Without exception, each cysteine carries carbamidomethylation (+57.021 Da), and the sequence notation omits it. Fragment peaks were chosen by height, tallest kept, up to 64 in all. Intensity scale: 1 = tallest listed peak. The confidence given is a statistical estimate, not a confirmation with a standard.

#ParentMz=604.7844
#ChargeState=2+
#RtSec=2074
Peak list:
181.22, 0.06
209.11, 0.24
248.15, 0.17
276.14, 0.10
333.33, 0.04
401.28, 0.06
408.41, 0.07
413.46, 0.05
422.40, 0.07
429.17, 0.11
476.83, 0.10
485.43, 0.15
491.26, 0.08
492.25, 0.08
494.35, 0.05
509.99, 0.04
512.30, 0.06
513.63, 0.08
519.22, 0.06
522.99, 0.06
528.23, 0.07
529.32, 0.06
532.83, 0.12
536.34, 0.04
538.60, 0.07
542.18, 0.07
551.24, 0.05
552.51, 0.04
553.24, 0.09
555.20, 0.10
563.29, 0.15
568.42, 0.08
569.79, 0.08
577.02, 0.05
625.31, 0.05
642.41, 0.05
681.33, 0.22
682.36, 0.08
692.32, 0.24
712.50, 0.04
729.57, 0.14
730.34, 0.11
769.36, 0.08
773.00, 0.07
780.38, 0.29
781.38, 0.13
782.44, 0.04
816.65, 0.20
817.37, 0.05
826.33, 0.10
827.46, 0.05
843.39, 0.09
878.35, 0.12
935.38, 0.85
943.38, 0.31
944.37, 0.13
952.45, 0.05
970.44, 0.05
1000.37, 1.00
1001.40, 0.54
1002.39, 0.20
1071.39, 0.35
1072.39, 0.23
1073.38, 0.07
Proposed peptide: HAGYVQCFAR
Est. probability: 99%
Modifications: only the fixed ones
Chemical formula: C53H77N17O14S
Calculated monoisotopic mass: 1207.5557 Da
Matched intensity: 57%
Bonds covered: 6 of 9
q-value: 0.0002
Protein: Interference hedgehog (ihog, Q9VM64)
Residues: 414-423
Protein's organism: Drosophila melanogaster
Measured neutral mass: 1207.554 Da
Residues the ladder does not order: C7-R10
Marked peaks: 181.22 -> a2 | 209.11 -> b2 | 248.15 -> b3-H2O | 401.28 -> a4 | 429.17 -> b4 | 528.23 -> b5 | 553.24 -> y4 | 681.33 -> y5 | 682.36 -> y5 isotope | 780.38 -> y6 | 781.38 -> y6 isotope | 935.38 -> a8 | 943.38 -> y7 | 944.37 -> y7 isotope | 1000.37 -> y8 | 1001.40 -> y8 isotope | 1071.39 -> y9 | 1072.39 -> y9 isotope

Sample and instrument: Taxon: Drosophila melanogaster. Experimental condition: material: whole larvae; genotype: act-Gal4, Gal80ts > UAS-Ihog-RFP; treatment: RFP-Trap pull-down of Ihog-RFP; time: 18 h transgene expression; extract: RFP-Trap immunoprecipitate. Digested with trypsin. MS instrument: LTQ Orbitrap Velos | fragmentation: CID. The fragment scans are low resolution (about ±0.5 m/z).